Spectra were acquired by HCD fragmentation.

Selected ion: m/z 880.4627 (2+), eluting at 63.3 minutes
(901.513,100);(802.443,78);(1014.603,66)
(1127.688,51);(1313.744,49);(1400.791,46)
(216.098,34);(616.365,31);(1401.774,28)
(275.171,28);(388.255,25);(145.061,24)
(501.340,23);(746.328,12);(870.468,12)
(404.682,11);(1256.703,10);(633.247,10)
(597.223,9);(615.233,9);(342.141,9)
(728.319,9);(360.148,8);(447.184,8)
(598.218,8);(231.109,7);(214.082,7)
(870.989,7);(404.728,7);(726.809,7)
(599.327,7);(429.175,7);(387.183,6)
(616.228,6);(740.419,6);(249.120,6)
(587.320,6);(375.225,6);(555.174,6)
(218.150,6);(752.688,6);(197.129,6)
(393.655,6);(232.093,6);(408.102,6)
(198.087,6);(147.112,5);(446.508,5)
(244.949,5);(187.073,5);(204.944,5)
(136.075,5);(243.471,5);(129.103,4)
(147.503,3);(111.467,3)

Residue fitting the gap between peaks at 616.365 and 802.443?
The gap amounts to 186.078; the matching residue is tryptophan (W) at residue mass 186.079.

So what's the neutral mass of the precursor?
1758.911 Da, from (m/z − 1.00728) × 2.

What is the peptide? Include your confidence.
SGSQSGELLVWDLLGAK - firm, 99%

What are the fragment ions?
y1 147.112
y2 218.150
y3 275.171
y4 388.255
y5 501.340
y6 616.365
y7 802.443
y8 901.513
y9 1014.603
y10 1127.688
y12 1313.744
y13 1400.791
b2 145.061
b3 232.093
b4 360.148
b5 447.184
b7 633.247
b8 746.328
y1-H2O 129.103
b3-H2O 214.082
b4-H2O 342.141
b5-H2O 429.175
b7-H2O 615.233
b8-H2O 728.319
internal-GE 187.073
internal-SQ-H2O 198.087
internal-SQ 216.098

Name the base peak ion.
m/z 901.513, ion y8, the last 8 residues (VWDLLGAK), charge 1+.

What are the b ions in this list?
b2, b3, b4, b5, b7 and b8.

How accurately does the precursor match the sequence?
The computed m/z is 880.4649; the error is therefore -2.5 ppm.